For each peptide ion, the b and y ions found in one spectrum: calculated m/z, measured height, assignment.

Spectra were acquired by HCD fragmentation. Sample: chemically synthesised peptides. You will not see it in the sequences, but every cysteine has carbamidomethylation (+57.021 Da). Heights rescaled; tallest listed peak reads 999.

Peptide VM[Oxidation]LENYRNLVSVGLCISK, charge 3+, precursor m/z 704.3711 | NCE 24
147.1128:21 = y1
234.1448:39 = y2
247.1111:274 = b2
347.2289:7 = y3
360.1952:74 = b3
388.7204:16 = y7(2+)
432.2364:25 = y8(2+)
461.7262:13 = b7(2+)
481.7706:12 = y9(2+)
489.2378:30 = b4
507.2596:33 = y4
518.7477:127 = b8(2+)
575.2897:448 = b9(2+)
603.2807:16 = b5
620.3436:40 = y5
624.8239:207 = b10(2+)
668.3399:91 = b11(2+)
673.3846:49 = y12(2+)
677.3651:308 = y6
717.8741:20 = b12(2+)
746.3848:39 = b13(2+)
754.9163:54 = y13(2+)
766.3440:9 = b6
776.4335:87 = y7
802.9269:14 = b14(2+)
811.9378:125 = y14(2+)
863.4655:559 = y8
876.4591:258 = y15(2+)
882.9422:9 = b15(2+)
922.4451:11 = b7
933.0011:999 = y16(2+)
962.5339:129 = y9
1006.5188:106 = y17(2+)
1036.4880:22 = b8
1149.5721:56 = b9
1189.6609:13 = y11
1248.6405:32 = b10
1335.6726:10 = b11

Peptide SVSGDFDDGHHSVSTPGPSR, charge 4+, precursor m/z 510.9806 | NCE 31
175.1190:130 = y1
187.1077:486 = b2
257.1426:691 = y5(2+)
262.1510:45 = y2
274.1397:32 = b3
307.6665:27 = y6(2+)
342.1772:35 = y10(3+)
359.2037:217 = y3
416.2252:382 = y4
512.7621:49 = y10(2+)
513.2780:999 = y5
532.5781:44 = y15(3+)
577.7285:116 = b11(2+)
581.2916:34 = y11(2+)
589.9276:40 = y17(3+)
609.8024:69 = y12(2+)
614.3256:91 = y6
618.9382:216 = y18(3+)
621.2445:127 = b12(2+)
667.3158:136 = y13(2+)
701.3577:190 = y7
724.8293:259 = y14(2+)
798.3635:190 = y15(2+)
855.8770:121 = y16(2+)
884.3877:73 = y17(2+)
887.4581:72 = y9
1154.4497:37 = b11

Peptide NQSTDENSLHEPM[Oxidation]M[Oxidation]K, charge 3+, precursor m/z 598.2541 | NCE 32
147.1128:336 = y1
243.1088:732 = b2
294.1482:184 = y2
402.6726:238 = y6(2+)
441.1836:50 = y3
459.2146:402 = y7(2+)
502.7306:215 = y8(2+)
538.2364:999 = y4
559.7521:205 = y9(2+)
624.2734:363 = y10(2+)
667.2789:223 = y5
681.7869:496 = y11(2+)
732.3107:425 = y12(2+)
775.8267:945 = y13(2+)
804.3379:408 = y6
917.4219:98 = y7
1118.4969:65 = y9

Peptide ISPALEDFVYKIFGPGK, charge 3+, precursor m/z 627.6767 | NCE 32
147.1128:187 = y1
201.1234:673 = b2
204.1343:57 = y2
298.1761:24 = b3
301.1870:303 = y3
358.2085:513 = y4
369.2133:52 = b4
373.7316:70 = y7(2+)
455.2633:163 = y8(2+)
504.7975:87 = y9(2+)
505.2769:456 = y5
578.3317:267 = y10(2+)
618.3610:466 = y6
635.8452:238 = y11(2+)
700.3665:395 = y12(2+)
746.4559:327 = y7
756.9085:934 = y13(2+)
762.4109:27 = b13(2+)
792.4271:948 = y14(2+)
840.9534:999 = y15(2+)
884.4694:286 = y16(2+)
909.5193:598 = y8
1008.5877:278 = y9
1155.6561:187 = y10
1270.6830:204 = y11
1399.7256:117 = y12
1512.8097:42 = y13

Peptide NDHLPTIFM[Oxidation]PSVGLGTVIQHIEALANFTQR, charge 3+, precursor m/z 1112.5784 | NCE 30
175.1190:398 = y1
367.1360:999 = b3
480.2201:737 = b4
525.2723:116 = y9(2+)
650.3439:83 = y11(2+)
665.3365:80 = y5
736.3737:147 = y6
769.8872:84 = b14(2+)
920.4948:91 = y8
938.4730:86 = b8
1049.5375:511 = y9
1085.5084:148 = b9
1126.1133:385 = y21(2+)
1162.6215:276 = y10
1199.6310:93 = y22(2+)
1299.6804:282 = y11
1428.7574:630 = y26(2+)

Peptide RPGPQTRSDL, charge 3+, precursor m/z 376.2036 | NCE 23
132.1019:103 = y1
254.1611:999 = b2
311.1826:290 = b3
397.2250:51 = b7(2+)
408.7141:126 = y7(2+)
437.2249:112 = y8(2+)
440.7410:40 = b8(2+)
498.2545:481 = b9(2+)
536.2939:42 = b5
591.3097:394 = y5
719.3682:213 = y6

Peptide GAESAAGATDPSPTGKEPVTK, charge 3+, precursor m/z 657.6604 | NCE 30
129.0659:468 = b2
147.1128:81 = y1
248.1605:275 = y2
258.1085:256 = b3
345.1405:240 = b4
347.2289:15 = y3
379.7240:4 = y7(2+)
416.1776:332 = b5
430.2478:8 = y8(2+)
444.2816:297 = y4
478.7742:330 = y9(2+)
487.2147:177 = b6
522.2902:63 = y10(2+)
544.2361:25 = b7
570.8166:999 = y11(2+)
573.3243:53 = y5
615.2733:25 = b8
628.3301:144 = y12(2+)
678.8539:265 = y13(2+)
701.4192:18 = y6
714.3724:213 = y14(2+)
716.3210:10 = b9
742.8832:976 = y15(2+)
758.4407:46 = y7
778.4017:886 = y16(2+)
813.9203:269 = y17(2+)
831.3479:8 = b10
857.4363:312 = y18(2+)
859.4883:21 = y8
921.9576:50 = y19(2+)
956.5411:180 = y9
1043.5731:46 = y10
1140.6259:356 = y11
1255.6528:47 = y12
1356.7006:23 = y13

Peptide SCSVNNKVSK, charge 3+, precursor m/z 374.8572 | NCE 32
147.1128:999 = y1
234.1448:729 = y2
248.0699:462 = b2
333.2133:265 = y3
345.2007:225 = y6(2+)
394.7349:282 = y7(2+)
438.2509:310 = y8(2+)
461.3082:162 = y4
518.2662:76 = y9(2+)
575.3511:224 = y5
689.3940:884 = y6
788.4625:85 = y7

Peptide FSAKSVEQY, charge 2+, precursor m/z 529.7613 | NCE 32
182.0812:999 = y1
235.1077:297 = b2
306.1448:40 = b3
310.1397:116 = y2
375.1951:80 = b7(2+)
434.2398:110 = b4
439.1823:23 = y3
456.2271:29 = y8(2+)
521.2719:130 = b5
620.3402:265 = b6
749.3828:531 = b7
753.3777:86 = y6
824.4149:263 = y7
877.4414:205 = b8
911.4469:237 = y8

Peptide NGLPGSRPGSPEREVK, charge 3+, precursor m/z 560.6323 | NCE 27
147.1128:2 = y1
172.0717:81 = b2
246.1812:3 = y2
285.1557:169 = b3
382.2085:1 = b4
531.3250:2 = y4
621.3335:2 = y11(2+)
649.8442:19 = y12(2+)
698.3706:999 = y13(2+)
717.8578:6 = b14(2+)
754.9126:13 = y14(2+)
757.4203:2 = y6
767.3920:1 = b15(2+)
783.4233:10 = y15(2+)
998.5266:2 = y9

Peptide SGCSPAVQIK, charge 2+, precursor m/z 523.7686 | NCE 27
145.0608:87 = b2
147.1128:78 = y1
260.1969:59 = y2
305.0914:284 = b3
328.2105:73 = y6(2+)
371.7265:19 = y7(2+)
388.2554:91 = y3
392.1234:81 = b4
451.7419:213 = y8(2+)
480.2526:16 = y9(2+)
487.3239:57 = y4
558.3610:53 = y5
560.2133:11 = b6
655.4138:999 = y6
659.2817:33 = b7
742.4457:661 = y7
787.3403:20 = b8
900.4244:24 = b9
902.4764:70 = y8
959.4979:12 = y9

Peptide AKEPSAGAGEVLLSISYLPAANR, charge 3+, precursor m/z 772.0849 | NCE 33
175.1190:154 = y1
200.1394:57 = b2
264.6481:90 = y5(2+)
449.7169:148 = b10(2+)
499.2511:135 = b11(2+)
528.2889:999 = y5
555.7931:92 = b12(2+)
612.3351:50 = b13(2+)
641.3729:324 = y6
655.8512:72 = b14(2+)
712.3624:42 = b8
769.3839:64 = b9
804.4363:413 = y7
891.4683:744 = y8
898.4265:188 = b10
997.4949:150 = b11
1004.5524:224 = y9
1091.5844:331 = y10
1110.5790:85 = b12
1204.6685:96 = y11
1223.6631:48 = b13

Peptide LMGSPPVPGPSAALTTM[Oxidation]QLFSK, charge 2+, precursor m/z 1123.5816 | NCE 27
147.1128:21 = y1
381.2133:31 = y3
389.1853:23 = b4
486.2381:32 = b5
682.3593:392 = b7
769.3913:19 = y6
782.9056:133 = y15(2+)
836.4335:23 = b9
929.4926:999 = y18(2+)
971.4866:46 = y8
973.0086:33 = y19(2+)
1001.5193:47 = y20(2+)
1084.5707:25 = y9
1162.5925:21 = b13
1313.6770:20 = y12
1410.7297:20 = y13
1467.7512:20 = y14
1564.8040:533 = y15
1857.9779:24 = y18